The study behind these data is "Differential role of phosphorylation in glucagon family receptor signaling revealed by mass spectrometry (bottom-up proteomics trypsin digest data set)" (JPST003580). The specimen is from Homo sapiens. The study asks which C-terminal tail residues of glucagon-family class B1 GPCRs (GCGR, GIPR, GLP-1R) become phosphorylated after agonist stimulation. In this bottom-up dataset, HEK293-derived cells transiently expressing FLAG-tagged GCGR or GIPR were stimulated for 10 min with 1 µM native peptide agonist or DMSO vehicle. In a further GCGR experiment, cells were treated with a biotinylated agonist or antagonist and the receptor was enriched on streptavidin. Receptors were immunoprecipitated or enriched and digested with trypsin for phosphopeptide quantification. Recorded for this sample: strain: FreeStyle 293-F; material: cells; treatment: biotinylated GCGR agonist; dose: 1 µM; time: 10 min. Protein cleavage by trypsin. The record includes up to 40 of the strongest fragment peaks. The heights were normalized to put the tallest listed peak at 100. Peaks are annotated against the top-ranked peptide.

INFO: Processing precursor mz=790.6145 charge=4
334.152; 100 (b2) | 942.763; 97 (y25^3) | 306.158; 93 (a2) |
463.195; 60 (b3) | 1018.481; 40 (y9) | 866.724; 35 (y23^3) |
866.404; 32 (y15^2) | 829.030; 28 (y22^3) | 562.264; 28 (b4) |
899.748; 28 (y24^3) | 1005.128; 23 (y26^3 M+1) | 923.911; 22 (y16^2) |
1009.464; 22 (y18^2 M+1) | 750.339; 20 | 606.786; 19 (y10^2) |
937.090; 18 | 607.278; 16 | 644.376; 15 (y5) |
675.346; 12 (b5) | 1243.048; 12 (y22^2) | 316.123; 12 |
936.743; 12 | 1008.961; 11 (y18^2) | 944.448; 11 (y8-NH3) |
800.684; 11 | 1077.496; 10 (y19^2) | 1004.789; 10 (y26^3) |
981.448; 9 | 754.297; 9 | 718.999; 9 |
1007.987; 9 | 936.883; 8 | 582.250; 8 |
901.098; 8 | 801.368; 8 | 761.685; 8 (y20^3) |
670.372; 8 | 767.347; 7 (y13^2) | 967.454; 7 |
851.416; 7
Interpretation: FWEVISDEHGIDPTGTYH[Carbamidomethyl]GDSDLQLDR - moderate, 70%
Precursor neutral mass: 3158.429 Da